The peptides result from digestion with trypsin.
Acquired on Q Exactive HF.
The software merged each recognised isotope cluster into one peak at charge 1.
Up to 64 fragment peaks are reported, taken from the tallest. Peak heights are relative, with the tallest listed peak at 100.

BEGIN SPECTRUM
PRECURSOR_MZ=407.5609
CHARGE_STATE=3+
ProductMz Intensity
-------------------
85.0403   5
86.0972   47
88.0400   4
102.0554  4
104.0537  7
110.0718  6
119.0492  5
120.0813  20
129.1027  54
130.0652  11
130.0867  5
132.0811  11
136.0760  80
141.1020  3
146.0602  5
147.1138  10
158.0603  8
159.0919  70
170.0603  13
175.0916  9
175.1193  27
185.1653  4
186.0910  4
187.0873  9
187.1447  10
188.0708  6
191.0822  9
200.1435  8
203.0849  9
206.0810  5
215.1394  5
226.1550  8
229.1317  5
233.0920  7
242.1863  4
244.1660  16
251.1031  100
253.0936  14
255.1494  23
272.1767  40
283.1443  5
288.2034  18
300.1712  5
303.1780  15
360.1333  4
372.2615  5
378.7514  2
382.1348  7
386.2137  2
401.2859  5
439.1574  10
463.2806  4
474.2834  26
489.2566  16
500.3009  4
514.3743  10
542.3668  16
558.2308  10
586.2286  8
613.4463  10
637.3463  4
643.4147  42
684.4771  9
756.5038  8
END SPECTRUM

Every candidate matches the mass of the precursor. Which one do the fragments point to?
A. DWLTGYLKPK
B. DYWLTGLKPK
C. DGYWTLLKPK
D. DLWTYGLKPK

Answer: B, DYWLTGLKPK. The matched b and y ions number 4 for A, 8 for B, 4 for C and 5 for D.

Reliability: 99%
Matched peaks:
- 86.0972: Imm-L/I
- 88.0400: a1
- 129.1027: y1-H2O
- 130.0867: y1-NH3
- 136.0760: Imm-Y
- 147.1138: y1
- 159.0919: Imm-W
- 187.1447: int(LT-CO)
- 215.1394: int(LT)
- 226.1550: y2-H2O
- 242.1863: int(LK)
- 244.1660: y2
- 251.1031: a2
- 272.1767: int(WL-CO)
- 300.1712: int(WL)
- 372.2615: y3
- 378.7514: y7^2+
- 463.2806: y8-NH3^2+
- 489.2566: b8^2+
- 542.3668: y5
- 643.4147: y6
- 756.5038: y7